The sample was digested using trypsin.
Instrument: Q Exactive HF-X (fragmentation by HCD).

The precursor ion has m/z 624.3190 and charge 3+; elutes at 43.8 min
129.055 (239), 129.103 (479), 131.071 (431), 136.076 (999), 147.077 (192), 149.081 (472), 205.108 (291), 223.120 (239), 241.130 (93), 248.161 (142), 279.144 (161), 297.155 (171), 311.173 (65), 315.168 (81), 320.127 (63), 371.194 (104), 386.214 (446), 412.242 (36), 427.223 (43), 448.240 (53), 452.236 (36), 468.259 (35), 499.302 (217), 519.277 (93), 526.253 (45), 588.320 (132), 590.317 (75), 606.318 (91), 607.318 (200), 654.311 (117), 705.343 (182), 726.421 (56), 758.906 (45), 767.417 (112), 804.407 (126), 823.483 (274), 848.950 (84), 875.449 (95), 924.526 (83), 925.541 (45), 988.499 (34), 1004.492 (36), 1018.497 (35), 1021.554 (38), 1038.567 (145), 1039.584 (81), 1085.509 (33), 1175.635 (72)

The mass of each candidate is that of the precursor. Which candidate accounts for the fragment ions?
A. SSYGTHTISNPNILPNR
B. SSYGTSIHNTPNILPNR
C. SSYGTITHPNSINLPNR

Answer B: SSYGTSIHNTPNILPNR. Matched b and y ions by option: 7 for A, 11 for B and 5 for C.

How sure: 99%
Matched peaks: Imm-Y = 136.076, a2+ = 147.077, b3-H2O+ = 320.127, y3+ = 386.214, y7++ = 412.242, y4+ = 499.302, y10++ = 588.320, y6+ = 726.421, y14-NH3++ = 758.906, y14++ = 767.417, y7+ = 823.483, y15++ = 848.950, y8+ = 924.526, y9-NH3+ = 1021.554, y9+ = 1038.567, y10+ = 1175.635